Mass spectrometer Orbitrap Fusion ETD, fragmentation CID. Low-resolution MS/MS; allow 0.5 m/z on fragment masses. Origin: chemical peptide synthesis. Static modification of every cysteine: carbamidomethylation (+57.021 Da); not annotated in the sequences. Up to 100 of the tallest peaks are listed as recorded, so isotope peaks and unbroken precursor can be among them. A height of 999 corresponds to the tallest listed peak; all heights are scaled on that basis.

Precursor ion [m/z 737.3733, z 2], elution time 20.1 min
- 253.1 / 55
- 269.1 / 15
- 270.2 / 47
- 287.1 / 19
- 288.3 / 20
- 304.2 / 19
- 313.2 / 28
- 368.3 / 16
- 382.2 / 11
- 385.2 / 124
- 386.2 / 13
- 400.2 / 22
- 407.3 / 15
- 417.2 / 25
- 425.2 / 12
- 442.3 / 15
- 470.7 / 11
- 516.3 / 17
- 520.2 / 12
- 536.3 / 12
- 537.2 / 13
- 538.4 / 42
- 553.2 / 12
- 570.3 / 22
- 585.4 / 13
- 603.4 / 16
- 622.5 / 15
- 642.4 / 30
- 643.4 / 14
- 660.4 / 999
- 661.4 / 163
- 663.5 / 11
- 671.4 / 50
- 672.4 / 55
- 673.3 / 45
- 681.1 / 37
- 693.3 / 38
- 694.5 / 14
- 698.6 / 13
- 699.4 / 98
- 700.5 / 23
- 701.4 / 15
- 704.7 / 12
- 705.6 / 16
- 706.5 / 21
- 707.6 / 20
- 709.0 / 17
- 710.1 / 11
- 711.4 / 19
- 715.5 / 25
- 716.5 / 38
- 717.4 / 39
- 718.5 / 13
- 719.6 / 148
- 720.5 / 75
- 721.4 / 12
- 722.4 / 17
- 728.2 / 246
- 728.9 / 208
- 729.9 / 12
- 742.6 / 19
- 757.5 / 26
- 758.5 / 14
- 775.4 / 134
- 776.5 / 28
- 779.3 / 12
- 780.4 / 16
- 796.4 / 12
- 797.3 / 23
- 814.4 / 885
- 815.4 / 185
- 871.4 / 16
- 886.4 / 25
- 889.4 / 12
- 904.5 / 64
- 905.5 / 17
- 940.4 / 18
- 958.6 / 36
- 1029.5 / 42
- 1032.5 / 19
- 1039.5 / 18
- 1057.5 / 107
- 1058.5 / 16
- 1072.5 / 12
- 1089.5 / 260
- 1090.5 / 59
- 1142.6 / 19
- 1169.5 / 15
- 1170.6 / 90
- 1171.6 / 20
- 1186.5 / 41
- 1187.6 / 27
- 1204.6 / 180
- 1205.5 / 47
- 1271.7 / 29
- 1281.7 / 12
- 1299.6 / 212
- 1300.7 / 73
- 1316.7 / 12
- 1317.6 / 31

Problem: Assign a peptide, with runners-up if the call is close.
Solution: LRDGQEDGSVIER
Est. probability: 0.99

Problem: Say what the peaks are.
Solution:
253.1 b2-NH3
270.2 b2
385.2 b3
386.2 b3 M+1
400.2 y3-NH3
417.2 y3
570.3 b5
642.4 y6-H2O
660.4 y6
661.4 y6 M+1
671.4 a6
699.4 b6
700.5 b6 M+1
728.2 parent-H2O++
757.5 y7-H2O
758.5 y7-H2O M+1
775.4 y7
776.5 y7 M+1
797.3 b7-NH3
814.4 b7
815.4 b7 M+1
886.4 y8-H2O
904.5 y8
905.5 y8 M+1
958.6 b9
1029.5 a10
1057.5 b10
1058.5 b10 M+1
1089.5 y10
1090.5 y10 M+1
1170.6 b11
1171.6 b11 M+1
1186.5 y11-H2O
1204.6 y11
1205.5 y11 M+1
1271.7 a12
1299.6 b12
1300.7 b12 M+1

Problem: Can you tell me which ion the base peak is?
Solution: The peak at m/z 660.4 is assigned to y6, which represents the last 6 residues (GSVIER), charge 1+.